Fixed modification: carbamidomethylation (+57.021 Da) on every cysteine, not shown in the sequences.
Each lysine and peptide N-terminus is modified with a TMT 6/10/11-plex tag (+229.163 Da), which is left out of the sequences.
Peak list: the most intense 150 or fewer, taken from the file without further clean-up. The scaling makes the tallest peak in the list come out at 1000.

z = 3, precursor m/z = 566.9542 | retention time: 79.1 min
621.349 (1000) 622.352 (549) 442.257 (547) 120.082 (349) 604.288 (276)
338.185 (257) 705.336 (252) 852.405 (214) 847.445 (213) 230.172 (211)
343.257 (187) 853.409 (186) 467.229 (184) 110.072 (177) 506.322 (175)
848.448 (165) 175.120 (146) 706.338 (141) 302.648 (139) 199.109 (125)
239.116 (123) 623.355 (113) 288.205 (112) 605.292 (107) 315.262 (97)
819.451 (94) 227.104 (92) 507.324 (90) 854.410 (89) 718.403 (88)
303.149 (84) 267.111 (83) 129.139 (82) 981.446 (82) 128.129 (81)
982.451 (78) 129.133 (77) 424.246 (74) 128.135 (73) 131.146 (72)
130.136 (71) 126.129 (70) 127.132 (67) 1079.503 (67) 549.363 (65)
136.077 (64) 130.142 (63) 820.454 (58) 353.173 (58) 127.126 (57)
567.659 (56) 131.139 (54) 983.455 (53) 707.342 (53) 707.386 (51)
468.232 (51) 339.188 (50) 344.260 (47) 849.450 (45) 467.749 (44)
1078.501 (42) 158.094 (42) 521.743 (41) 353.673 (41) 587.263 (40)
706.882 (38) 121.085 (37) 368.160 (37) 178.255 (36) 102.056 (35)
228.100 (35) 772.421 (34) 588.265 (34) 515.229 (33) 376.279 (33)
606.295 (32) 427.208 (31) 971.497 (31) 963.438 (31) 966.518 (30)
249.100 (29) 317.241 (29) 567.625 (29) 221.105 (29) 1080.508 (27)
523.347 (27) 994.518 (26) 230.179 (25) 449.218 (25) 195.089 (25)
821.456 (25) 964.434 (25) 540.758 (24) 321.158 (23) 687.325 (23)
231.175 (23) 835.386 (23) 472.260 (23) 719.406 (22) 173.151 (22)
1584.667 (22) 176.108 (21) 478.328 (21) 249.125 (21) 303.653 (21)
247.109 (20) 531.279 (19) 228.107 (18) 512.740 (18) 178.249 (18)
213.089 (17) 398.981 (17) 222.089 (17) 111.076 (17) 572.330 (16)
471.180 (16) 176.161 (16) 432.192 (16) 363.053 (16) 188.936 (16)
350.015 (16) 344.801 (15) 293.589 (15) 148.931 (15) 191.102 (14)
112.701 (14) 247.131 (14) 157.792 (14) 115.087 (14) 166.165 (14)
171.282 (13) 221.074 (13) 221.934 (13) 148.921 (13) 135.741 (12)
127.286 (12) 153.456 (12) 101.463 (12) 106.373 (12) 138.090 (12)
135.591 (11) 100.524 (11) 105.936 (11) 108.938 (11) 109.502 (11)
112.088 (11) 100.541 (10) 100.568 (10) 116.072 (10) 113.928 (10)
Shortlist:
#1 LYDPEFTHEYR | very high, 99%
Precursor mass error: +9.1 ppm
Bonds covered: 10 of 10
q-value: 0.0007
Species: Desulfitobacterium hafniense
Neutral mass: 1697.841 Da
Order not fixed by the main ion series: none
Peak assignments:
immonium E: 102.056
immonium H: 110.072
immonium H isotope: 111.076
immonium R-NH3: 112.088
immonium F: 120.082
immonium F isotope: 121.085
reporter ion: 126.129
reporter ion: 127.126
reporter ion: 127.132
reporter ion: 128.129
reporter ion: 128.135
reporter ion: 129.133
reporter ion: 129.139
reporter ion: 130.136
reporter ion: 130.142
reporter ion: 131.139
reporter ion: 131.146
immonium Y: 136.077
y_1-NH3: 158.094
y_1: 175.120
internal-PE-CO: 199.109
internal-DP: 213.089
internal-TH-H2O: 221.105
internal-PE: 227.104
internal-PE isotope: 228.107
cleaved tag: 230.172
cleaved tag isotope: 231.175
internal-TH: 239.116
internal-HE-H2O: 249.100
internal-FT: 249.125
internal-HE: 267.111
y_4 2+: 302.648
y_4 2+ isotope: 303.149
y_4 2+ 2nd isotope: 303.653
a_1: 315.262
y_2-NH3: 321.158
y_2: 338.185
y_2 isotope: 339.188
b_1: 343.257
b_1 isotope: 344.260
y_5 2+: 353.173
y_5 2+ isotope: 353.673
internal-THE: 368.160
y_3-H2O: 449.218
y_3: 467.229
y_3 isotope: 468.232
a_2: 478.328
b_2: 506.322
b_2 isotope: 507.324
internal-EFTH: 515.229
y_4-NH3: 587.263
y_4: 604.288
y_4 isotope: 605.292
y_4 2nd isotope: 606.295
b_3: 621.349
b_3 isotope: 622.352
b_3 2nd isotope: 623.355
y_5-H2O: 687.325
y_5: 705.336
y_5 isotope: 706.338
y_5 2nd isotope: 707.342
b_4: 718.403
b_4 isotope: 719.406
a_5: 819.451
a_5 isotope: 820.454
a_5 2nd isotope: 821.456
y_6-NH3: 835.386
b_5: 847.445
b_5 isotope: 848.448
b_5 2nd isotope: 849.450
y_6: 852.405
y_6 isotope: 853.409
y_6 2nd isotope: 854.410
y_7-H2O: 963.438
y_7-H2O isotope: 964.434
a_6: 966.518
y_7: 981.446
y_7 isotope: 982.451
y_7 2nd isotope: 983.455
b_6: 994.518
y_8: 1078.501

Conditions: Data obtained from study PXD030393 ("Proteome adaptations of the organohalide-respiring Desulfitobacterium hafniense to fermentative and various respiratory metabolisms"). The origin of the sample is Desulfitobacterium hafniense DCB-2. Recorded for this sample: strain: DCB-2; material: cells; extract: OFF-Gel peptide fraction; fraction: 03. Enzyme used for proteolysis: trypsin. The instrument was Orbitrap Fusion Lumos, and the fragmentation method was HCD.